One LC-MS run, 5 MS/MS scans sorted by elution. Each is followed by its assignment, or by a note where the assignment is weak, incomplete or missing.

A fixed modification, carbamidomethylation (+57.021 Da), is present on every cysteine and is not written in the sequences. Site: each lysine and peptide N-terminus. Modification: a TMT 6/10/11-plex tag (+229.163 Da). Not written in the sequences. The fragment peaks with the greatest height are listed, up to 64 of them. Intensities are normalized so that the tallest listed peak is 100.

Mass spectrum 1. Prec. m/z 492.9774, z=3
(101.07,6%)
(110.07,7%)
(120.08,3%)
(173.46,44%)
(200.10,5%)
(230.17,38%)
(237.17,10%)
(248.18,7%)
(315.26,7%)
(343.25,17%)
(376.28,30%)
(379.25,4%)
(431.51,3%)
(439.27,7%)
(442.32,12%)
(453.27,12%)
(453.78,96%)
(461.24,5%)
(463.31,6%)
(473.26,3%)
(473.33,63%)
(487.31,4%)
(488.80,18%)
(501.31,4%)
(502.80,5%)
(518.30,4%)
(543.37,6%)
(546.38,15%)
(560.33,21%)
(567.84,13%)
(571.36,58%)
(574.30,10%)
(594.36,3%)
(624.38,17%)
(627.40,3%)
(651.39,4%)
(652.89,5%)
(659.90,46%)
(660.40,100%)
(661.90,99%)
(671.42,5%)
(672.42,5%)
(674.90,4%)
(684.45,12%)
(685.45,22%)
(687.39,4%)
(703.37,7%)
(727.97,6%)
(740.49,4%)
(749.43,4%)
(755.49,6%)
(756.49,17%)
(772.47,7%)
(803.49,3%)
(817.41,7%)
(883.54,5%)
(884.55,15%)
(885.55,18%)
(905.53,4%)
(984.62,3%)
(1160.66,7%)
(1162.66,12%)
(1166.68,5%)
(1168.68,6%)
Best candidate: no reliable match

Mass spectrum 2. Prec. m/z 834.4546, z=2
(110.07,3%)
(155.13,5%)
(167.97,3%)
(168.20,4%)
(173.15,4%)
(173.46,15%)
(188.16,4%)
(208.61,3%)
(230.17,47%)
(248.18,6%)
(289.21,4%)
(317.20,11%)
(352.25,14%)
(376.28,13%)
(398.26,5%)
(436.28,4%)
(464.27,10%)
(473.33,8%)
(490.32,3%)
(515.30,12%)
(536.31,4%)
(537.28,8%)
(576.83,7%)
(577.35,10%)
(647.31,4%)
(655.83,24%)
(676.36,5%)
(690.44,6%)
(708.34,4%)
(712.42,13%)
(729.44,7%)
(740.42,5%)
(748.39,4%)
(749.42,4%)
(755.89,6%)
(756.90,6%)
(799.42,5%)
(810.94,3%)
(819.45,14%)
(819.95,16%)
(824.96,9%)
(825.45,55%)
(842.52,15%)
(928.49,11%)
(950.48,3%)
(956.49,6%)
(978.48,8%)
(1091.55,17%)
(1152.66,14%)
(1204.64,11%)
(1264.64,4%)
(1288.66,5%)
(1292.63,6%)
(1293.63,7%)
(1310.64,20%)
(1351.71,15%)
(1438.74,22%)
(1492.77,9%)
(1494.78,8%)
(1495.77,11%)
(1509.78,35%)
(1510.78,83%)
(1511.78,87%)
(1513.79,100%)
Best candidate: SFLYSELSNK plus a sodium ion in place of a proton (+21.982 Da), site not determined
Confidence: 90%
Other candidates: nothing close
Ion assignments:
(110.07,3%) ?
(155.13,5%) ?
(167.97,3%) ?
(168.20,4%) ?
(173.15,4%) ?
(173.46,15%) ?
(188.16,4%) ?
(208.61,3%) ?
(230.17,47%) intact tag
(248.18,6%) ?
(289.21,4%) a(1)
(317.20,11%) b(1)
(352.25,14%) ?
(376.28,13%) y(1)
(398.26,5%) ?
(436.28,4%) a(2)
(464.27,10%) b(2)
(473.33,8%) ?
(490.32,3%) y(2)
(515.30,12%) ?
(536.31,4%) ?
(537.28,8%) ?
(576.83,7%) ?
(577.35,10%) b(3)
(647.31,4%) ?
(655.83,24%) ?
(676.36,5%) y(9)++
(690.44,6%) y(4)
(708.34,4%) ?
(712.42,13%) a(4)
(729.44,7%) ?
(740.42,5%) b(4)
(748.39,4%) ?
(749.42,4%) ?
(755.89,6%) ?
(756.90,6%) ?
(799.42,5%) ?
(810.94,3%) ?
(819.45,14%) ?
(819.95,16%) ?
(824.96,9%) ?
(825.45,55%) precursor-H2O++
(842.52,15%) ?
(928.49,11%) y(6)
(950.48,3%) a(6)
(956.49,6%) ?
(978.48,8%) b(6)
(1091.55,17%) b(7)
(1152.66,14%) ?
(1204.64,11%) y(8)
(1264.64,4%) a(9)
(1288.66,5%) ?
(1292.63,6%) b(9)
(1293.63,7%) b(9) M+1
(1310.64,20%) ?
(1351.71,15%) y(9)
(1438.74,22%) ?
(1492.77,9%) ?
(1494.78,8%) ?
(1495.77,11%) ?
(1509.78,35%) ?
(1510.78,83%) ?
(1511.78,87%) ?
(1513.79,100%) ?

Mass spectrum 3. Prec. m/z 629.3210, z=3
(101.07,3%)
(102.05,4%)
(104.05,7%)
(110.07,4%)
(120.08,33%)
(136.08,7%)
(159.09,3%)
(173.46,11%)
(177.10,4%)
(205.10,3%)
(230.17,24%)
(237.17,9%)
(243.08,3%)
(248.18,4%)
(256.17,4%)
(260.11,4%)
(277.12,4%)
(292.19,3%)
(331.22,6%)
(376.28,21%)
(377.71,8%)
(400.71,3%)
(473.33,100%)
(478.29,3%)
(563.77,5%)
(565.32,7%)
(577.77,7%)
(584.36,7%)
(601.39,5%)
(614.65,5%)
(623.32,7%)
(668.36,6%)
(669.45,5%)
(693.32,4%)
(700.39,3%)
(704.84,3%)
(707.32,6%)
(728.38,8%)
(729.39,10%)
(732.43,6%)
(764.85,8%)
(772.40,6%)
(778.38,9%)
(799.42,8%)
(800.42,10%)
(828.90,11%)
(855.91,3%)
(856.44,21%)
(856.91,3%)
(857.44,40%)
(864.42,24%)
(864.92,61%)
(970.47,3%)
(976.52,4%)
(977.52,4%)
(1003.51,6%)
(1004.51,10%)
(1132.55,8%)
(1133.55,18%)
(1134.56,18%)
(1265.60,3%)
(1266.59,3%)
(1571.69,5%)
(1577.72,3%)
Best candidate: TFSYAGFEMQPK and a sodium ion in place of a proton (+21.982 Da), position not fixed by the fragments
Confidence: 90%
Other candidates: nothing close
Ion assignments:
(101.07,3%) imm(Q)
(102.05,4%) ?
(104.05,7%) imm(M)
(110.07,4%) ?
(120.08,33%) imm(F)
(136.08,7%) imm(Y)
(159.09,3%) ?
(173.46,11%) ?
(177.10,4%) int GF-CO
(205.10,3%) int GF
(230.17,24%) intact tag
(237.17,9%) y(2)++
(243.08,3%) ?
(248.18,4%) ?
(256.17,4%) ?
(260.11,4%) int MQ
(277.12,4%) ?
(292.19,3%) ?
(331.22,6%) b(1)
(376.28,21%) y(1)
(377.71,8%) ?
(400.71,3%) ?
(473.33,100%) y(2)
(478.29,3%) b(2)
(563.77,5%) ?
(565.32,7%) b(3)
(577.77,7%) ?
(584.36,7%) y(3)-NH3
(601.39,5%) y(3)
(614.65,5%) ?
(623.32,7%) precursor-H2O+++
(668.36,6%) ?
(669.45,5%) ?
(693.32,4%) ?
(700.39,3%) a(4)
(704.84,3%) y(10)++
(707.32,6%) ?
(728.38,8%) b(4)
(729.39,10%) ?
(732.43,6%) y(4)
(764.85,8%) ?
(772.40,6%) ?
(778.38,9%) y(11)++
(799.42,8%) b(5)
(800.42,10%) ?
(828.90,11%) ?
(855.91,3%) ?
(856.44,21%) b(6)
(856.91,3%) ?
(857.44,40%) ?
(864.42,24%) ?
(864.92,61%) ?
(970.47,3%) ?
(976.52,4%) ?
(977.52,4%) ?
(1003.51,6%) b(7)
(1004.51,10%) ?
(1132.55,8%) ?
(1133.55,18%) ?
(1134.56,18%) ?
(1265.60,3%) ?
(1266.59,3%) ?
(1571.69,5%) ?
(1577.72,3%) ?

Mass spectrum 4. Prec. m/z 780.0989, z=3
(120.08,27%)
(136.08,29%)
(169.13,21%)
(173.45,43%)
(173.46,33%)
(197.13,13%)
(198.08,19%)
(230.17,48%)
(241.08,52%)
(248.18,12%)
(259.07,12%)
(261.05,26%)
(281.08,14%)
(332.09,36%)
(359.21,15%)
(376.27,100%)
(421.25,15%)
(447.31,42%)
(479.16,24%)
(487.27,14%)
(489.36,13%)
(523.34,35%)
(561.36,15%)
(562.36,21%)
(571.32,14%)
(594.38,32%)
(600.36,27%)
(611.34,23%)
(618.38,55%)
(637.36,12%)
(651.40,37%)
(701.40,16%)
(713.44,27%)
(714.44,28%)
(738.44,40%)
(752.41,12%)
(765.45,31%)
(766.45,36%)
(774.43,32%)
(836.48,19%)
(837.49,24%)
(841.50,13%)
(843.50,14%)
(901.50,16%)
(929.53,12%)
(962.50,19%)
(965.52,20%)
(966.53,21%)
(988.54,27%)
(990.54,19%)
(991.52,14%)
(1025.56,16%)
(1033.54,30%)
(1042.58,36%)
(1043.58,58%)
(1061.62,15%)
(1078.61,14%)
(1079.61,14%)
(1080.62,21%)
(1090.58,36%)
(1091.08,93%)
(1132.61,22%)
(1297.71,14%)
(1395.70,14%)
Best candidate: unknown

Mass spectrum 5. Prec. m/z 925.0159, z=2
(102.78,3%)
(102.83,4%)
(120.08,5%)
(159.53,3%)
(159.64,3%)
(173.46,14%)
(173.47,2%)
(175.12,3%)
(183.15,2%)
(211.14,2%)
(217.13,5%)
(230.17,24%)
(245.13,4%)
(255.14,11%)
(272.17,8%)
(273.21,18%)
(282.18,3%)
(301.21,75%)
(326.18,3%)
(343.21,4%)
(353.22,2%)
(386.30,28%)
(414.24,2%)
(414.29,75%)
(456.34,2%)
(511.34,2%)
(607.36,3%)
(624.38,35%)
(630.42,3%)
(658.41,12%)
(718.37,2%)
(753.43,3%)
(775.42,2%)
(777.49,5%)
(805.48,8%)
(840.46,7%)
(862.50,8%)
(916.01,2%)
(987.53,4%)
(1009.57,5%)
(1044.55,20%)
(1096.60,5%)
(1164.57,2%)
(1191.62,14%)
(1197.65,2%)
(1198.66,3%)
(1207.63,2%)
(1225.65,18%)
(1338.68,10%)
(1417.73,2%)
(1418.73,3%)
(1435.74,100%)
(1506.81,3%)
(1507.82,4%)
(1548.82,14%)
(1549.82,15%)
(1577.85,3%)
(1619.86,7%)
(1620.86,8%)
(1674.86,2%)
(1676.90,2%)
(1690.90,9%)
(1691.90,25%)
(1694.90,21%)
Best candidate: ALPFFGFSEPLAAPR
Confidence: 99%
Other candidates: nothing close
Ion assignments:
(102.78,3%) ?
(102.83,4%) ?
(120.08,5%) imm(F)
(159.53,3%) ?
(159.64,3%) ?
(173.46,14%) ?
(173.47,2%) ?
(175.12,3%) y(1)
(183.15,2%) int LP-CO
(211.14,2%) int LP
(217.13,5%) int PF-CO
(230.17,24%) intact tag
(245.13,4%) int PF
(255.14,11%) y(2)-NH3
(272.17,8%) y(2)
(273.21,18%) a(1)
(282.18,3%) int PLA
(301.21,75%) b(1)
(326.18,3%) y(3)-NH3
(343.21,4%) y(3)
(353.22,2%) int PLAA
(386.30,28%) a(2)
(414.24,2%) y(4)
(414.29,75%) b(2)
(456.34,2%) ?
(511.34,2%) b(3)
(607.36,3%) y(6)-NH3
(624.38,35%) y(6)
(630.42,3%) a(4)
(658.41,12%) b(4)
(718.37,2%) y(13)++
(753.43,3%) y(7)
(775.42,2%) ?
(777.49,5%) a(5)
(805.48,8%) b(5)
(840.46,7%) y(8)
(862.50,8%) b(6)
(916.01,2%) precursor-H2O++
(987.53,4%) y(9)
(1009.57,5%) b(7)
(1044.55,20%) y(10)
(1096.60,5%) b(8)
(1164.57,2%) ?
(1191.62,14%) y(11)
(1197.65,2%) a(9)
(1198.66,3%) a(9) M+1
(1207.63,2%) b(9)-H2O
(1225.65,18%) b(9)
(1338.68,10%) y(12)
(1417.73,2%) y(13)-H2O
(1418.73,3%) y(13)-H2O M+1
(1435.74,100%) y(13)
(1506.81,3%) b(12)
(1507.82,4%) b(12) M+1
(1548.82,14%) y(14)
(1549.82,15%) y(14) M+1
(1577.85,3%) b(13)
(1619.86,7%) ?
(1620.86,8%) ?
(1674.86,2%) ?
(1676.90,2%) ?
(1690.90,9%) ?
(1691.90,25%) ?
(1694.90,21%) ?

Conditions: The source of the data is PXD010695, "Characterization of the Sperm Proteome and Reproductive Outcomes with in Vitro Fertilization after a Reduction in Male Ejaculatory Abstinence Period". The analysed material came from Homo sapiens. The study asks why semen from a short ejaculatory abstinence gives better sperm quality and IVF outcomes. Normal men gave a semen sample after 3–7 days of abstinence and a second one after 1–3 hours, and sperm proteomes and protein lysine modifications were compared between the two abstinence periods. Experimental condition: material: sperm from semen; clinical group: normal. The peptides come from proteins digested with trypsin. The instrument was Orbitrap Fusion, and the fragmentation method was HCD.